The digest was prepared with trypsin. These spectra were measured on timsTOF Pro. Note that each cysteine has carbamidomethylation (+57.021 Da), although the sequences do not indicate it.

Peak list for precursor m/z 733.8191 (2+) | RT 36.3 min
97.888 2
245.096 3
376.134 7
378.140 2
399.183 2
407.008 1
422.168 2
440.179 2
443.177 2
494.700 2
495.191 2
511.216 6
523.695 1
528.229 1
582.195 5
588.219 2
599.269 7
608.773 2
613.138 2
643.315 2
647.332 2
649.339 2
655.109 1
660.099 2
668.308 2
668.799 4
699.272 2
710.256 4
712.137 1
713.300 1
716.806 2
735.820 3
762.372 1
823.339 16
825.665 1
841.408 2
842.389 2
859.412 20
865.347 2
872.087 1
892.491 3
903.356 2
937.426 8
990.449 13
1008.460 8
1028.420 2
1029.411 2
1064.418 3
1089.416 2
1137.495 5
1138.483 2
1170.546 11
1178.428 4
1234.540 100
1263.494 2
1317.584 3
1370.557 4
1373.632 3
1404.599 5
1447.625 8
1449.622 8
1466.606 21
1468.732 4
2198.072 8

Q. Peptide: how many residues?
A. A total of 13 residues.

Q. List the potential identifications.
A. MTPM(ox)MPDSVEANK
Chance of being right: 0.90
Alternative assignments: MTPMM(ox)PDSVEANK, probability 0.05
Same sequence; the site is what is uncertain.

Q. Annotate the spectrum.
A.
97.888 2 unassigned
245.096 3 internal PM(ox)
376.134 7 internal PM(ox)M
378.140 2 unassigned
399.183 2 internal PDSV
407.008 1 unassigned
422.168 2 unassigned
440.179 2 unassigned
443.177 2 unassigned
494.700 2 unassigned
495.191 2 unassigned
511.216 6 unassigned
523.695 1 unassigned
528.229 1 internal PDSVE
582.195 5 unassigned
588.219 2 unassigned
599.269 7 internal PDSVEA
608.773 2 y11-H2O 2+
613.138 2 unassigned
643.315 2 unassigned
647.332 2 y6
649.339 2 unassigned
655.109 1 unassigned
660.099 2 unassigned
668.308 2 y12 2+
668.799 4 unassigned
699.272 2 unassigned
710.256 4 unassigned
712.137 1 unassigned
713.300 1 unassigned
716.806 2 unassigned
735.820 3 unassigned
762.372 1 y7
823.339 16 unassigned
825.665 1 unassigned
841.408 2 y8-H2O
842.389 2 y8-NH3
859.412 20 y8
865.347 2 unassigned
872.087 1 unassigned
892.491 3 unassigned
903.356 2 unassigned
937.426 8 unassigned
990.449 13 y9
1008.460 8 unassigned
1028.420 2 unassigned
1029.411 2 unassigned
1064.418 3 unassigned
1089.416 2 unassigned
1137.495 5 y10
1138.483 2 unassigned
1170.546 11 y11-CH4SO
1178.428 4 unassigned
1234.540 100 y11
1263.494 2 unassigned
1317.584 3 y12-H2O
1370.557 4 unassigned
1373.632 3 unassigned
1404.599 5 unassigned
1447.625 8 unassigned
1449.622 8 unassigned
1466.606 21 unassigned
1468.732 4 unassigned
2198.072 8 unassigned